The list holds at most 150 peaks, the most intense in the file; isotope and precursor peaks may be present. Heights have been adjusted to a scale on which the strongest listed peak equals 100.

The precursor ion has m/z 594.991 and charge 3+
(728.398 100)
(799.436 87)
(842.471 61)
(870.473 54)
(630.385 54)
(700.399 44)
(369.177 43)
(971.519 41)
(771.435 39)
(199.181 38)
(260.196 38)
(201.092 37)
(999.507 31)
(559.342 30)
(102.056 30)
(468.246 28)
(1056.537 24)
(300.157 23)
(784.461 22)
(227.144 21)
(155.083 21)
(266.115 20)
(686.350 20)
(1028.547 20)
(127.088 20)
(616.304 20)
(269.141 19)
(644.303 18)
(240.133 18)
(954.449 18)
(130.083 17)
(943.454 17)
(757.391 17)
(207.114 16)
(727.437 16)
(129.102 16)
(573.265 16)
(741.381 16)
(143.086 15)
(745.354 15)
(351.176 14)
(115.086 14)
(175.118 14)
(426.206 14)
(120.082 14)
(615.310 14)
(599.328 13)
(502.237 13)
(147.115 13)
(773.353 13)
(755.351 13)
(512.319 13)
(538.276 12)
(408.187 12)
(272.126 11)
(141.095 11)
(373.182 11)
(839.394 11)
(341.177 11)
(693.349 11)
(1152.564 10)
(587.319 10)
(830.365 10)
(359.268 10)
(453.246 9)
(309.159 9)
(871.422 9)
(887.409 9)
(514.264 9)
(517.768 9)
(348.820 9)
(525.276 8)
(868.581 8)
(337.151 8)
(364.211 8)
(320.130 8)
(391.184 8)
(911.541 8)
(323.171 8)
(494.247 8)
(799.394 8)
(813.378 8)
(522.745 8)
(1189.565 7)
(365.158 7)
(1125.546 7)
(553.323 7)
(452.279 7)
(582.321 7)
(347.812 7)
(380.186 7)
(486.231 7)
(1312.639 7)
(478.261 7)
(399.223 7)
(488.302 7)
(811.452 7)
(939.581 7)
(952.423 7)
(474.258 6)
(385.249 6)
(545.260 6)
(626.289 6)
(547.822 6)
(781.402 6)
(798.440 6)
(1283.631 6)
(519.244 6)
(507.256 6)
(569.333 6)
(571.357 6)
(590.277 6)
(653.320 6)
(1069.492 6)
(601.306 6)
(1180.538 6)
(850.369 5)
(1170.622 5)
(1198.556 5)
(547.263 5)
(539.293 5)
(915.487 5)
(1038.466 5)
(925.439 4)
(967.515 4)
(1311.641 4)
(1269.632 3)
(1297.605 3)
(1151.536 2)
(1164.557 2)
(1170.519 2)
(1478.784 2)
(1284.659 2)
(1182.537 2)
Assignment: LLERSEAAEGPAAEVLK
P(correct): 99%
Theoretical neutral mass: 1781.9523 Da
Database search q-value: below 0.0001
Protein match: Phosphoenolpyruvate-protein phosphotransferase (Cgl1933, Q8NP83)
Location: 66-82
Taxon: Corynebacterium glutamicum
Neutral mass: 1781.951 Da
Residues whose order the peaks leave open: L1-R4, S5-E6
Annotated peaks: E immonium (102.056) | y1-H2O (129.102) | y1 (147.115) | a2 (199.181) | int PAA (240.133) | y2 (260.196) | int EAA (272.126) | int AEV (300.157) | y3 (359.268) | int PAAE (369.177) | int ERS (373.182) | int PAAEV (468.246) | y4 (488.302) | b4 (512.319) | y5 (559.342) | b5-NH3 (582.321) | y6 (630.385) | a6 (700.399) | y7 (727.437) | b6 (728.398) | a7 (771.435) | y8 (784.461) | b7 (799.436) | b8 (870.473) | y10-NH3 (967.515) | a9 (971.519) | b9 (999.507) | a10 (1028.547) | b10 (1056.537)

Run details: Sample source (organism): Corynebacterium glutamicum ATCC 13032. Sample conditions: strain: ATCC 13032; genotype: wild type; material: cells; medium: glucose minimal medium; time: late exponential phase; treatment: regular iron; dose: 36 µM iron. Digestion was done with trypsin. Which instrument? TripleTOF 6600.